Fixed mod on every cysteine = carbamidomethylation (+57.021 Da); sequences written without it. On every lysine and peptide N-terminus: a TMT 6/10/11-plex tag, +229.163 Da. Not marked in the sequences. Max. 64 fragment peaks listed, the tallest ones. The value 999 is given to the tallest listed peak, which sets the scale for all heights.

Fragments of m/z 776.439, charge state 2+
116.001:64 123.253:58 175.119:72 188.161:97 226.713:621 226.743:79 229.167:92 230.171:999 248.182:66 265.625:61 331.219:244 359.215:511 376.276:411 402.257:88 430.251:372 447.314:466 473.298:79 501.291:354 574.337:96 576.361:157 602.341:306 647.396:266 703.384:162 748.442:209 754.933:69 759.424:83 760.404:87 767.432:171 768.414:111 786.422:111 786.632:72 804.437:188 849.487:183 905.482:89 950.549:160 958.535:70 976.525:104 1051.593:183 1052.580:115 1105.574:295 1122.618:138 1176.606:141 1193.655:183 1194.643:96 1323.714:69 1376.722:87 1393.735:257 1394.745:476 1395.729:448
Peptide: EAATTTTAEAK (prob. 0.99)
Modifications: only the fixed ones
Theoretical neutral mass: 1550.8557 Da
Intensity explained: 69%
Backbone bonds with an ion: 10 of 10
Protein match: Probable serine/threonine-protein kinase At1g54610 (At1g54610, Q9ZVM9)
Organism: Arabidopsis thaliana
Precursor neutral mass: 1550.863 Da
Ions assigned: 230.171 whole tag, 331.219 a1, 359.215 b1, 376.276 y1, 402.257 a2, 430.251 b2, 447.314 y2, 473.298 a3, 501.291 b3, 574.337 a4, 576.361 y3, 602.341 b4, 647.396 y4, 703.384 b5, 748.442 y5, 767.432 parent-18^2, 786.422 b6-18, 804.437 b6, 849.487 y6, 905.482 b7, 950.549 y7, 976.525 b8, 1051.593 y8, 1052.580 y8 isotope, 1105.574 b9, 1122.618 y9, 1176.606 b10, 1193.655 y10, 1194.643 y10 isotope

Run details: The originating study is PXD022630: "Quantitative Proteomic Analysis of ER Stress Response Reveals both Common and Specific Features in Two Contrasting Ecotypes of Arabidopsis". Organism of origin: Arabidopsis thaliana. The sample: material: whole seedlings. The enzyme used for digestion was trypsin. Mass spectrometer Q Exactive, fragmentation HCD.